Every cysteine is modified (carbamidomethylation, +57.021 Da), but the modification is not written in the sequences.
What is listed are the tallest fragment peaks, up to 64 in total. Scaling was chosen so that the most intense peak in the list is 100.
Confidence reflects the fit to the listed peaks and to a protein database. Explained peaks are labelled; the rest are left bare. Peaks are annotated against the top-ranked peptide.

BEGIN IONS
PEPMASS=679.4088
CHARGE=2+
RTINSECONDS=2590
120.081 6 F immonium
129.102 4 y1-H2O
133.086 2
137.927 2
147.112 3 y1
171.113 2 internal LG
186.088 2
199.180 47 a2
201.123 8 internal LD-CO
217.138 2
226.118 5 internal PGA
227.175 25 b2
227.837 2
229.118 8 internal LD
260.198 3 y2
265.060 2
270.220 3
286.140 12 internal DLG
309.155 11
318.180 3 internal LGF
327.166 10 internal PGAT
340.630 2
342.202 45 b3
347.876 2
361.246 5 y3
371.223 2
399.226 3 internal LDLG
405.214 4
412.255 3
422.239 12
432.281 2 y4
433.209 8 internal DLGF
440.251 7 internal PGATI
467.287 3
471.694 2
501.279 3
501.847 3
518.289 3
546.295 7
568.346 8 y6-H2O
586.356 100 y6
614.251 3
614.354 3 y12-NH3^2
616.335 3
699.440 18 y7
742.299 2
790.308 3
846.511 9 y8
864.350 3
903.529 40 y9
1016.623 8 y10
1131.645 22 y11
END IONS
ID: LLDLGFIPGATIK
Confidence: high
PTMs: none
Monoisotopic mass: 1356.8017 Da
Precursor mass error: +1.0 ppm
Explained intensity: 83%
Backbone bonds with an ion: 10 of 12
Observed mass: 1356.803 Da
Residues whose order the peaks leave open: P8-G9

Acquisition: The digest was prepared with trypsin. For these measurements the instrument was Q Exactive HF and fragmentation was done by HCD.